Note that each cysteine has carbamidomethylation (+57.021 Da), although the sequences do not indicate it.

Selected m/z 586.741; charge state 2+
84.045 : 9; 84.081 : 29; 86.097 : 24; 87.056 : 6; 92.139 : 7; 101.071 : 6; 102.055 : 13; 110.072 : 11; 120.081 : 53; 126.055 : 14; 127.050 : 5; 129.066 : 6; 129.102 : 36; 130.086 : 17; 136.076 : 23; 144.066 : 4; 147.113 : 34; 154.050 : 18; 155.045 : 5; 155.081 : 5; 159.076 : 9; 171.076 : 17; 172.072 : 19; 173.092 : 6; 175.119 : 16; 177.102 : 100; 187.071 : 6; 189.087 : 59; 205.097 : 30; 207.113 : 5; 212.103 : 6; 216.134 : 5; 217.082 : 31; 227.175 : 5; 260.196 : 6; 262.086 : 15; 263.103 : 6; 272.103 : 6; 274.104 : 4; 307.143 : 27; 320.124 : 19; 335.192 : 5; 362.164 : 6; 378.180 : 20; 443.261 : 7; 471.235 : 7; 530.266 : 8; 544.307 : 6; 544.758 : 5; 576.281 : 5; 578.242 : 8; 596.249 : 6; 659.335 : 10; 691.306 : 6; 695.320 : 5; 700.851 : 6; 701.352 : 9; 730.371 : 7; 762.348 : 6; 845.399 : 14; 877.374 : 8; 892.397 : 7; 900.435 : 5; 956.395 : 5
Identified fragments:
84.045,imm(E-H2O)
84.081,imm(K-NH3)
102.055,imm(E)
129.102,y1-H2O
130.086,y1-NH3
147.113,y1
189.087,a2
217.082,b2
262.086,internal-GGM[+15.9949]
274.104,b3
307.143,y2
378.180,y3
578.242,y4-H2O
596.249,y4
695.320,y5
892.397,y8-CH4SO
956.395,y8
Candidate peptides: {"SEGGM[+15.9949]VW[+31.9898]ACK": "90%"}
Chemical formula: C47H73N13O18S2 | Explained intensity: 36% | Backbone bonds with an ion: 7 of 9 | Protein match: Isocitrate dehydrogenase [NADP] (Cthe_0285, A3DC45) | Measured neutral mass: 1171.467 Da | Order not fixed by the main ion series: S1-E2, G4-M5

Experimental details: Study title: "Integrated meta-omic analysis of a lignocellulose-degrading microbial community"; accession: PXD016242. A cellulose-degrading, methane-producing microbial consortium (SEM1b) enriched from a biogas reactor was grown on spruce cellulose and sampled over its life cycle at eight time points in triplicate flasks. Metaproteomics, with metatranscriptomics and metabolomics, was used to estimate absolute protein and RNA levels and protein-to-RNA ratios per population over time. The digestion used trypsin. Tandem mass spectra were obtained on Q Exactive by means of HCD fragmentation.